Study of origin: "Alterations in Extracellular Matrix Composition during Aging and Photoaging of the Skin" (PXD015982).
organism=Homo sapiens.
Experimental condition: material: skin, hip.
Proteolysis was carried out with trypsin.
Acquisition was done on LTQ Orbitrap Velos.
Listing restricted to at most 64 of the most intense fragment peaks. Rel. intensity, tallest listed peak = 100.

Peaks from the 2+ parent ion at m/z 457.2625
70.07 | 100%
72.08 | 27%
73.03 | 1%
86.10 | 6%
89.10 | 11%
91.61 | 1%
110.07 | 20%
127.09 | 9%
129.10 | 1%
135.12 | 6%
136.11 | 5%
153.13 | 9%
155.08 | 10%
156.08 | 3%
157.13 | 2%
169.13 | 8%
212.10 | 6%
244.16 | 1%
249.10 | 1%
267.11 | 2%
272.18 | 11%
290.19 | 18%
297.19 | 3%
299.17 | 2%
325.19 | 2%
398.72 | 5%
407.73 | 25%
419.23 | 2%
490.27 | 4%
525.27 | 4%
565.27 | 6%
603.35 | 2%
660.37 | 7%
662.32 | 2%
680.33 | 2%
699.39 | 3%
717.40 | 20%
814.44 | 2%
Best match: VPGGLAEHK[+6.0201]
Certainty: almost certain, 99%
Formula: C34[13C]6H66N12O12; Mass error: -2.2 ppm; Share of listed intensity explained: 90%; Bonds covered: 8 of 8; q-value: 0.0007; Organism: Homo sapiens; Observed mass: 912.510 Da; Residues whose order the peaks leave open: none
Labelled peaks: imm(P) 70.07, imm(V) 72.08, imm(L/I) 86.10, imm(H) 110.07, PG-CO internal 127.09, y1-H2O 135.12, y1-NH3 136.11, y1 153.13, PG internal 155.08, a2 169.13, PGG internal 212.10, EH-H2O internal 249.10, EH internal 267.11, y2-H2O 272.18, y2 290.19, GGLA internal 299.17, PGGL internal 325.19, y8-H2O++ 398.72, y8++ 407.73, y3 419.23, y4 490.27, PGGLAE internal 525.27, y5 603.35, y6 660.37, y7-H2O 699.39, y7 717.40